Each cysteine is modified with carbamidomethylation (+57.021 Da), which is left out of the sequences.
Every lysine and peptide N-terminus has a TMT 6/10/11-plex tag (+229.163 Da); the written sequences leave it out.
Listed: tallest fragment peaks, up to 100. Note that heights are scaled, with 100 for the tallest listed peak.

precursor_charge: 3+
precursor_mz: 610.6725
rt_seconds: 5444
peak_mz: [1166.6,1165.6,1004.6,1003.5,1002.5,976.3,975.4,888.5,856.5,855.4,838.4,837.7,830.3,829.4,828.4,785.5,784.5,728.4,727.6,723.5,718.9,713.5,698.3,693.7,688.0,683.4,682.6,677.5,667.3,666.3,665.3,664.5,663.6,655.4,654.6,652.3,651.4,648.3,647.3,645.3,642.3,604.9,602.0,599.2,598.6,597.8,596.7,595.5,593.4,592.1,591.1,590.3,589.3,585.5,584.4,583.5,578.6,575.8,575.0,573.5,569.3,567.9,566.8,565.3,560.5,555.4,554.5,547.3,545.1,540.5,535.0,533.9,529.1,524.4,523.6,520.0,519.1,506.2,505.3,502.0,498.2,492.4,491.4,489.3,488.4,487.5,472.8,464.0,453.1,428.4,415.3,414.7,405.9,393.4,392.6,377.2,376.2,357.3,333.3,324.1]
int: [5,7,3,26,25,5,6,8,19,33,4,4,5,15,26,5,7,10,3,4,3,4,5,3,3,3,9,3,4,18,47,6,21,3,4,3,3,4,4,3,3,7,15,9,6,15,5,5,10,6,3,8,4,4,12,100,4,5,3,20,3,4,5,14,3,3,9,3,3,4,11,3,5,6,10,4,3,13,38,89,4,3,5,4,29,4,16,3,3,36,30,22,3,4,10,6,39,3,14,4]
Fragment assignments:
333.3  y3²⁺
376.2  y1
377.2  y1 13C
392.6  b6²⁺
414.7  y4²⁺
428.4  b7²⁺
488.4  y5²⁺
502.0  b8²⁺
505.3  y2
506.2  y2 13C
523.6  y6²⁺
583.5  b9²⁺
642.3  b4
647.3  y3-H2O
648.3  y3-NH3
652.3  y9²⁺
663.6  b10²⁺
665.3  y3
666.3  y3 13C
713.5  b5
784.5  b6
828.4  y4
829.4  y4 13C
855.4  b7
856.5  b7 13C
975.4  y5
1002.5  b8
1165.6  b9
1166.6  b9 13C
Peptide call: ALLDAAAFYCEK (99%)
PTMs: only the fixed ones | Formula: C78[13C]8H134N16[15N]2O23S | Calculated monoisotopic mass: 1828.9799 Da | Error: +8.6 ppm | Backbone bonds with an ion: 9 of 11 | Protein match: Formimidoyltransferase-cyclodeaminase (FTCD, O95954) | Residues: 277-288 | Observed mass: 1828.996 Da | Order not fixed by the main ion series: A1-L3

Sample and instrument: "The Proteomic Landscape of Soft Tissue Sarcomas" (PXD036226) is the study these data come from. Sample: Homo sapiens. The sample: material: formalin-fixed paraffin-embedded tumour tissue; clinical group: soft tissue sarcoma; mixed: 10 sarcoma patient samples plus pooled reference; fraction: high-pH fraction 05. Proteolytic enzyme: trypsin. Fragmentation: CID; instrument: Orbitrap Fusion Lumos. Fragment masses are of low resolution, good to about 0.5 m/z.